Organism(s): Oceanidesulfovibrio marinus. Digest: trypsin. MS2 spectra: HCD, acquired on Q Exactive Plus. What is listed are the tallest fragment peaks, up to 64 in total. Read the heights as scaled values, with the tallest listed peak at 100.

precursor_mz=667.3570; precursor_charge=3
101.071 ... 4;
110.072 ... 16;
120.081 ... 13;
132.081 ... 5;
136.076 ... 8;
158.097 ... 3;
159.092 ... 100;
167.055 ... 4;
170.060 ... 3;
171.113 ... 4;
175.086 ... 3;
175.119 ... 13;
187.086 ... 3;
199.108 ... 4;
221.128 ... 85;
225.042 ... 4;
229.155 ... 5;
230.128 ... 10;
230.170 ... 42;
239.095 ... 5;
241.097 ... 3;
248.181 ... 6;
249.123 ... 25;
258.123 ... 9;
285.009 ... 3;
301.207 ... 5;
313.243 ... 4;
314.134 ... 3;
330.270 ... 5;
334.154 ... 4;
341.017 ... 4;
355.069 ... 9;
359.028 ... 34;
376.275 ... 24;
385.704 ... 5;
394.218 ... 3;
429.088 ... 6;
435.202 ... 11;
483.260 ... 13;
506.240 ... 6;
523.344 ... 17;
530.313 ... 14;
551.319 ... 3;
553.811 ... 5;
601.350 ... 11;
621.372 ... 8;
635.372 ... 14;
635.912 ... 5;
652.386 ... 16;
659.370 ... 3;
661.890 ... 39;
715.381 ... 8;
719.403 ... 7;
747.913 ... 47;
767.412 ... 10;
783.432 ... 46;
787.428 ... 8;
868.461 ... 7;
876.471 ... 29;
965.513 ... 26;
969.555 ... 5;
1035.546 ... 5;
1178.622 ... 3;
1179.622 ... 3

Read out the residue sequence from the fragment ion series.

Since the precursor at m/z 667.3570 has charge 3+, its neutral mass is 1999.049 Da.

y-ion ladder, read starting at the C-terminus, from H2O plus a proton (19.018):
y1 376.275: +357.257 = K(+229.16)
y2 523.344: +147.069 = F
y3 652.386: +129.042 = E
y4 767.412: +115.026 = D
y5 868.461: +101.049 = T
y6 965.513: +97.052 = P
Whole peptide (MH+) minus the last y ion: 1034.54 = a gap (residues unknown)

b ions read from the N-terminal end; the starting point is a proton (1.007):
b2 249.123: +248.116 = maybe F + T; order not shown
b3 435.202: +186.079 = W
b4 506.240: +71.038 = A
b 1035.546: +529.306 = a gap (residues unknown)

From these steps alone: <gap 248.116>WA<gap 529.306>PTDEFK(tmt).

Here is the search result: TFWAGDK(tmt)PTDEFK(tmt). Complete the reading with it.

The gap of 248.116 is TF, calculated 248.116.
The gap of 529.306 is GDK(tmt), calculated 529.306.
Total: 1999.046 Da calculated, 1999.049 Da from the precursor.

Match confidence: 99%
Annotation:
mz,ion
120.081,immonium F
159.092,immonium W
171.113,int(PT-CO)
199.108,int(PT)
221.128,a2
230.128,int(WA-CO)
230.170,intact tag
249.123,b2
258.123,int(WA)
314.134,int(PTD)
334.154,int(FW)
376.275,y1
435.202,b3
483.260,y6++
506.240,b4
523.344,y2
530.313,int(GDK(tmt))
601.350,int(AGDK(tmt))
652.386,y3
661.890,y7++
719.403,y8++
747.913,y9++
767.412,y4
783.432,y10++
868.461,y5
876.471,y11++
965.513,y6
1035.546,b7